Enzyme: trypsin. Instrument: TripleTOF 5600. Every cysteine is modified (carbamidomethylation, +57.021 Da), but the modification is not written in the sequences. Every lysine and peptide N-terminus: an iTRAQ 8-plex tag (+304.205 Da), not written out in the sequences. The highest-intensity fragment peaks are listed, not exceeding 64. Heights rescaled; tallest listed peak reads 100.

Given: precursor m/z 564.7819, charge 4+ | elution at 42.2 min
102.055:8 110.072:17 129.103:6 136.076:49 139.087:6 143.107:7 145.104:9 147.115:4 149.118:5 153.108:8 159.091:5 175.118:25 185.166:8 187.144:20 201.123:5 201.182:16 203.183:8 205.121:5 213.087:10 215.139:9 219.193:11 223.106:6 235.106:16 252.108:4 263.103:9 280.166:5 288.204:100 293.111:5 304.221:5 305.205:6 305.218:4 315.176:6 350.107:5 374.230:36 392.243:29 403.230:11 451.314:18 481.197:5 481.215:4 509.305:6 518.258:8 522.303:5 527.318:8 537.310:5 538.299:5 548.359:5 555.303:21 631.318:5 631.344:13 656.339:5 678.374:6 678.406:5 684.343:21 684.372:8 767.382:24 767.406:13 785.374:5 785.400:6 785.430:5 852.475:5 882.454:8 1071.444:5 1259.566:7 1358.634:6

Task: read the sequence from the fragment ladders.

Precursor m/z 564.7819, charge 4+, neutral mass 2255.098 Da.

Starting from water plus a proton (19.018), the y series reads from the C-terminus:
y1 175.118: +156.100 = R
y2 288.204: +113.086 = L/I
y3 403.230: +115.026 = D
y4 518.258: +115.028 = D
y5 631.344: +113.086 = L/I
y7 882.454: +251.110 = perhaps H + N (order unknown)
y? 1259.566: +377.112 = unidentified residues
y? 1358.634: +99.068 = V
MH+ - last y ion: 897.47 = unidentified residues

b ladder (N-terminus first), start = proton (1.007):
b1 392.243: +391.236 = S with the terminal +304.21
b2 555.303: +163.060 = Y
b3 684.343: +129.040 = E
b4 785.400: +101.057 = T

The complement of y 1358.634 lies 113.08 from b 785.400: L/I

Reading, N- to C-terminus: SYETLV{377.112}{251.110}LDDLR (unresolved stretches are given as masses). Mass does not tell L from I, so L stands for either.

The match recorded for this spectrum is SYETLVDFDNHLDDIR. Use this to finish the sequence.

377.112 Da is DFD, whose residues add up to 377.122.
251.110 Da is NH, whose residues add up to 251.102.
The whole peptide comes to 2255.101 Da, against 2255.098 measured.

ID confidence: confident
Explained peaks:
| m/z | ion |
|---|---|
| 288.20 | y2+ |
| 136.08 | Y immonium |
| 392.24 | b1+ |
| 175.12 | y1+ |
| 767.38 | b4-H2O+ |
| 555.30 | b2+ |
| 684.34 | b3+ |
| 187.14 | internal-TL-CO |
| 110.07 | H immonium |
| 235.11 | internal-DF-CO |
| 631.34 | y5+ |
| 403.23 | y3+ |
| 215.14 | internal-TL |
| 263.10 | internal-DF |
| 882.45 | y7+ |
| 102.06 | E immonium |
| 518.26 | y4+ |
| 527.32 | a2+ |
| 1259.57 | y10+ |
| 785.40 | b4+ |
| 1358.63 | y11+ |
| 252.11 | internal-NH |